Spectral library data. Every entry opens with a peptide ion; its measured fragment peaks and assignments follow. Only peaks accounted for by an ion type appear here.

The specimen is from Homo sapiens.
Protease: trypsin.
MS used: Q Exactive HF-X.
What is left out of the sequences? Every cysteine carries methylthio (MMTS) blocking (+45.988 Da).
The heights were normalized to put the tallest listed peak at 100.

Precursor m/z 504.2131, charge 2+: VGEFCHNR
120.081 46 Imm-F
129.102 88 a2
157.097 46 b2
175.119 100 y1
426.217 34 y3
575.215 84 y4
722.293 67 y5
908.344 40 y7
Reliability: almost certain, 99%

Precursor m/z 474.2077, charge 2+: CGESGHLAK
102.055 68 Imm-E
110.072 50 Imm-H
122.009 100 a1
129.102 58 y1-H2O
130.086 42 y1-NH3
147.113 57 y1
179.030 26 a2
200.139 13 y2-H2O
207.026 50 b2
218.150 39 y2
264.108 10 int. SGH-H2O
282.120 86 int. SGH
306.675 13 y6²⁺
308.170 27 int. GHL
331.234 41 y3
362.190 16 y7-H2O²⁺
379.208 10 int. GHLA
395.203 45 int. SGHL
468.294 15 y4
525.315 30 y5
589.186 12 a6
612.347 74 y6
617.175 10 b6
723.376 14 y7-H2O
741.391 22 y7
798.409 33 y8
Reliability: almost certain, 99%

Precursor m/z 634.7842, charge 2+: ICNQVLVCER
175.119 25 y1
235.092 22 a2
392.108 22 int. CNQ
453.160 24 y3
552.225 38 y4
665.312 100 y5
764.377 54 y6
1006.481 33 y8
1155.478 29 y9
Reliability: almost certain, 99%

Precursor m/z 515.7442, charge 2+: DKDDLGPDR
158.093 9 y1-NH3
175.119 100 y1
226.119 19 b2-H2O
227.101 8 b2-NH3
244.128 10 b2
342.132 8 b3-NH3
444.216 14 y4
557.308 13 y5
672.341 13 y6
787.355 24 y7
Reliability: almost certain, 99%